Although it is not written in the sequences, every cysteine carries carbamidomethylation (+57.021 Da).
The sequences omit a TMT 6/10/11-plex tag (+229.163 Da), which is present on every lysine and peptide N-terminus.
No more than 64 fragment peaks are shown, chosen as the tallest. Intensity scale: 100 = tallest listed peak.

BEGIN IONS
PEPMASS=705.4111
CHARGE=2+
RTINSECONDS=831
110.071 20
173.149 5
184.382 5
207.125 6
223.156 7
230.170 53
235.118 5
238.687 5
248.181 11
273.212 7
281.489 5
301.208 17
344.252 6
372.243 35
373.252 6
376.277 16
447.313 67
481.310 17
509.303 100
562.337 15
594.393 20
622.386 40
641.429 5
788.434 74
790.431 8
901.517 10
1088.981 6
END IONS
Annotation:
mz,ion
376.277,y1
447.313,y2
562.337,y3
788.434,y5
901.517,y6
301.208,b1
372.243,b2
509.303,b3
622.386,b4
273.212,a1
344.252,a2
481.310,a3
594.393,a4
110.071,immonium H
230.170,tag ion
What it could be:
1) AAHIPEN[+0.9840]AK - almost certain, 99%
Modifications: deamidation on N7
Formula: C57[13C]8H106N14[15N]2O18
Mass error: -0.3 ppm
Cleavages seen: 7 of 8
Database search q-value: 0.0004
Organism: Homo sapiens
Observed mass: 1408.808 Da
Order not shown by the fragments: P5-E6

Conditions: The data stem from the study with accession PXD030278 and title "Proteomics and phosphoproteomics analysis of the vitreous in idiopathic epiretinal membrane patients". The material is from Homo sapiens. Conditions of this sample: material: vitreous humor. The proteins underwent trypsin digestion. For these measurements the instrument was Orbitrap Exploris 480 and fragmentation was done by HCD.